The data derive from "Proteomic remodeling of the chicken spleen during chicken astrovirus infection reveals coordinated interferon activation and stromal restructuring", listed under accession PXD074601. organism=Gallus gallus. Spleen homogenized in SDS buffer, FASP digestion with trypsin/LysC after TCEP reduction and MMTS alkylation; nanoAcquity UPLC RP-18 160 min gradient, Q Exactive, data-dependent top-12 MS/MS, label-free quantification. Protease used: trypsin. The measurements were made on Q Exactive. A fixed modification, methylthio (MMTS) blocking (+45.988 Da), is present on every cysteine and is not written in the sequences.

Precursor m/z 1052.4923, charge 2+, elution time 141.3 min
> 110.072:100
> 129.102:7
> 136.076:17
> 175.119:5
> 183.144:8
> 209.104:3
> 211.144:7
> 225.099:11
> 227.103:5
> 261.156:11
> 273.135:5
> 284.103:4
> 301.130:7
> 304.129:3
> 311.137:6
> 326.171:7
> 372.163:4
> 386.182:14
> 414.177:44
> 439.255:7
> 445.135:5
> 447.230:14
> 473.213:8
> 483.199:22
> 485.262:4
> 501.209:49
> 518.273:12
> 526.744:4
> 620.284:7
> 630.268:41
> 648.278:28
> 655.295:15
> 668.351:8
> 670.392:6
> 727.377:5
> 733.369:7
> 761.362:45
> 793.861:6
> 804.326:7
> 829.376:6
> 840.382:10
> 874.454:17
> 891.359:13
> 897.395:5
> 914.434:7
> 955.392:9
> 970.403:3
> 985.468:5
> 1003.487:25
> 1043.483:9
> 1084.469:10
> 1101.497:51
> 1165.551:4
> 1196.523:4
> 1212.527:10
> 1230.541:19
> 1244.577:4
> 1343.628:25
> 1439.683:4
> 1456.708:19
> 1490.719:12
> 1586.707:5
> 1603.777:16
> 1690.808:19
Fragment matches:
261.16,y2 +NK
447.23,y3 +W
518.27,y4 +A
804.33,y6 +CH
891.36,y7 +S
1101.50,y9 +PI
1230.54,y10 +E
1343.63,y11 +L
1456.71,y12 +L
1603.78,y13 +F
1690.81,y14 +S
914.43,y15(2+) +H
414.18,b3 +[+42.0106]-AYH
501.21,b4 +S
648.28,b5 +F
761.36,b6 +L
874.45,b7 +L
1003.49,b8 +E
1586.71,b13
793.86,b13(2+)
829.38,b14(2+) +A
129.10,y1-H2O
1084.47,y9-NH3
1212.53,y10-H2O
1439.68,y12-NH3
483.20,b4-H2O
630.27,b5-H2O
386.18,a3
473.21,a4
620.28,a5
733.37,a6
1043.48,parent-H2O(2+)
209.10,int(HA)
211.14,int(PI)
225.10,int(HS)
227.10,int(EP)
273.14,int(YH-CO)
301.13,int(YH)
445.14,int(SCHA)
110.07,immonium H
136.08,immonium Y
Candidate: [+42.0106]-AYHSFLLEPISCHAWNK, probability 99%
Mods: acetylation on the N-terminus; Formula: C97H138N24O25S2; Calculated monoisotopic mass: 2102.9706 Da; Mass error: -0.3 ppm; Cleavages seen: 12 of 16; Precursor neutral mass: 2102.970 Da; Residues whose order the peaks leave open: A1-Y2, P9-I10, C12-H13, N16-K17